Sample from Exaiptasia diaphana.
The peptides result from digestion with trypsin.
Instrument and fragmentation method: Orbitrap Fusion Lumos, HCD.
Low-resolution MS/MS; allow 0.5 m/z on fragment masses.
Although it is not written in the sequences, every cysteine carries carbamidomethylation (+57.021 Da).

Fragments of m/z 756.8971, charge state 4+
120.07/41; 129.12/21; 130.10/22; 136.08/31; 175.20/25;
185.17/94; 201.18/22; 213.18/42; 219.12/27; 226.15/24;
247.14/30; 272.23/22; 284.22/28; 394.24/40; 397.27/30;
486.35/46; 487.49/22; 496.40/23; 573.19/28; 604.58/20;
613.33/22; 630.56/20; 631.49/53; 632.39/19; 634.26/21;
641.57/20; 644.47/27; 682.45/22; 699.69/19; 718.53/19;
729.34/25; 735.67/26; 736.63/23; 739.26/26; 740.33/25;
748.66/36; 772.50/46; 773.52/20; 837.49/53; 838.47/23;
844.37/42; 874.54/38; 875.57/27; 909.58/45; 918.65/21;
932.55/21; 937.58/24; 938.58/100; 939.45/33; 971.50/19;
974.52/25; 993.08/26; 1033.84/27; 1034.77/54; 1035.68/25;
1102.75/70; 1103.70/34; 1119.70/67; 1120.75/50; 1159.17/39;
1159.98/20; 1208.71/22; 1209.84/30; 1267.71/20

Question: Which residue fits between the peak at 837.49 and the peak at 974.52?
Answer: The step is 137.03; histidine (H) has residue mass 137.06 and matches it.

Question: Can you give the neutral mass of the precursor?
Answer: 3023.559 Da = 4 × (m/z − 1.00728).

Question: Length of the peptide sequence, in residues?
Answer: Length: 27 residues.

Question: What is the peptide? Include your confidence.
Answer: IVSPVLVIHGTEDEVIDFSHGLSIYER
Conf.: near certain

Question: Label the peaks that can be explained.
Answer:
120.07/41 imm(F); 129.12/21 unknown; 130.10/22 unknown; 136.08/31 imm(Y); 175.20/25 y_1;
185.17/94 a_2; 201.18/22 unknown; 213.18/42 b_2; 219.12/27 unknown; 226.15/24 unknown;
247.14/30 unknown; 272.23/22 a_3; 284.22/28 unknown; 394.24/40 unknown; 397.27/30 b_4;
486.35/46 unknown; 487.49/22 unknown; 496.40/23 b_5; 573.19/28 unknown; 604.58/20 unknown;
613.33/22 unknown; 630.56/20 unknown; 631.49/53 unknown; 632.39/19 unknown; 634.26/21 unknown;
641.57/20 unknown; 644.47/27 unknown; 682.45/22 unknown; 699.69/19 unknown; 718.53/19 unknown;
729.34/25 unknown; 735.67/26 y_19^3; 736.63/23 unknown; 739.26/26 unknown; 740.33/25 unknown;
748.66/36 unknown; 772.50/46 unknown; 773.52/20 unknown; 837.49/53 y_7; 838.47/23 y_7+i;
844.37/42 unknown; 874.54/38 unknown; 875.57/27 unknown; 909.58/45 unknown; 918.65/21 unknown;
932.55/21 unknown; 937.58/24 unknown; 938.58/100 y_25^3; 939.45/33 unknown; 971.50/19 y_26^3;
974.52/25 y_8; 993.08/26 unknown; 1033.84/27 y_18^2; 1034.77/54 unknown; 1035.68/25 unknown;
1102.75/70 y_19^2; 1103.70/34 unknown; 1119.70/67 unknown; 1120.75/50 unknown; 1159.17/39 y_20^2;
1159.98/20 unknown; 1208.71/22 y_10 or y_21^2; 1209.84/30 unknown; 1267.71/20 unknown

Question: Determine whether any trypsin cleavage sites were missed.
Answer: There are none.